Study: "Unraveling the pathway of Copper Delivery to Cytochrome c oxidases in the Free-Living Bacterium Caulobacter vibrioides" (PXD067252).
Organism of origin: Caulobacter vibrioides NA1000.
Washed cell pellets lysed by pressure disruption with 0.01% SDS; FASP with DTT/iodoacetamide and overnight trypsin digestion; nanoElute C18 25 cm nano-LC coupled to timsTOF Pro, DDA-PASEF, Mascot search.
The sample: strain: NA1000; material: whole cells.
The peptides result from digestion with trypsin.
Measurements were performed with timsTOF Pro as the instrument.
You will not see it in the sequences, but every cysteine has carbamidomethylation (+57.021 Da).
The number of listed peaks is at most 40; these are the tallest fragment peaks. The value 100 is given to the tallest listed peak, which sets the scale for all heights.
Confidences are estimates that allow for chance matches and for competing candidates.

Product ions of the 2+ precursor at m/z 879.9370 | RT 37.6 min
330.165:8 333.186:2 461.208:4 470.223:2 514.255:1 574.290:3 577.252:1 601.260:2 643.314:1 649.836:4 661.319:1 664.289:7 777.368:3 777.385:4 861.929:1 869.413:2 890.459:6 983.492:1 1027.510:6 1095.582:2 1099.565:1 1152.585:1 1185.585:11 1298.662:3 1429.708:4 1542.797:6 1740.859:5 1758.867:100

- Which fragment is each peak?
  333.186 -> y3 +SAR, 577.252 -> y5 +ED, 664.289 -> y6 +S, 777.368 -> y7 +L, 890.459 -> y8 +L, 1027.510 -> y9 +H, 514.255 -> y9++, 1185.585 -> y11 +SA, 1298.662 -> y12 +L, 649.836 -> y12++, 1429.708 -> y13 +M, 1542.797 -> y14 +L, 330.165 -> b3 +TDL, 461.208 -> b4 +M, 574.290 -> b5 +L, 661.319 -> b6 +S, 869.413 -> b8 +AH, 1095.582 -> b10 +LL, 643.314 -> b6-H2O, 1758.867 -> precursor

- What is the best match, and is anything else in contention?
  TDLMLSAHLLSEDSAR [very high]

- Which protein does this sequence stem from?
  Small-conductance mechanosensitive channel (mcsS, A0A0H3CDV2), residues 264 to 279.

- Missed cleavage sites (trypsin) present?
  Zero missed sites.